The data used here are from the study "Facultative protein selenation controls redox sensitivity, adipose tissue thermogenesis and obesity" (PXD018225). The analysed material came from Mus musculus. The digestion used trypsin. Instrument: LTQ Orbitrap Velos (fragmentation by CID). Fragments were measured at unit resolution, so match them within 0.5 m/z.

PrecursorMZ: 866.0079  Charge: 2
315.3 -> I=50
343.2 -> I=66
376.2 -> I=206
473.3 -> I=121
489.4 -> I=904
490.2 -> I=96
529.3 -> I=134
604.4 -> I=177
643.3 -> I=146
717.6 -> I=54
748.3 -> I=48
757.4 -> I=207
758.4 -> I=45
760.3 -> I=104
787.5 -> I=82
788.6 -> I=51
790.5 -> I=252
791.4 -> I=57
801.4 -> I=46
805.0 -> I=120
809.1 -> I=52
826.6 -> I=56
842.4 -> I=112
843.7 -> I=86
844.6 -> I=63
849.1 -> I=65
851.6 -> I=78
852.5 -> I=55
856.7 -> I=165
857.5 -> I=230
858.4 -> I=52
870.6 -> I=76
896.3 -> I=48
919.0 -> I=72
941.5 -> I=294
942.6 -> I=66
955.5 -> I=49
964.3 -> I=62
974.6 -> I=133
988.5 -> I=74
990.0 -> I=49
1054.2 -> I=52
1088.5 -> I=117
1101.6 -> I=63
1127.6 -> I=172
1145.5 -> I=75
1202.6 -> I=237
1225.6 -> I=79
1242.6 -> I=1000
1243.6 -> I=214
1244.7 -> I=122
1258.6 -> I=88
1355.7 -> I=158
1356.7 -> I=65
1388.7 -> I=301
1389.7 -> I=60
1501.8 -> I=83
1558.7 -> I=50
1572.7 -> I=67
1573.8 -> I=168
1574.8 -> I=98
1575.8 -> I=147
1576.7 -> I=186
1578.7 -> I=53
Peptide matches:
1. [+229.1629]-LWNNLAWDLK[+229.1629] - almost certain, 99%
Modified residues: a TMT 6/10/11-plex tag on the N-terminus and a TMT 6/10/11-plex tag on K10
Molecular formula: C77[13C]8H129N17[15N]2O19
Mass error: +5.3 ppm
Cleavages seen: 9 of 9
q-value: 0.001
Species: Mus musculus
Fragment matches:
m/z 1242.6: b8
m/z 489.4: y2
m/z 1388.7: y9
m/z 941.5: b6
m/z 790.5: y4
m/z 1202.6: y8
m/z 1243.6: b8 13C
m/z 757.4: b4
m/z 376.2: y1
m/z 604.4: y3
m/z 1127.6: b7
m/z 1355.7: b9
m/z 643.3: b3
m/z 529.3: b2
m/z 974.6: y6
m/z 1088.5: y7
m/z 490.2: y2 13C
m/z 1225.6: b8-NH3
m/z 870.6: b5
m/z 343.2: b1
m/z 942.6: b6 13C
m/z 1356.7: b9 13C
m/z 1389.7: y9 13C
m/z 791.4: y4 13C
m/z 315.3: a1
m/z 758.4: b4 13C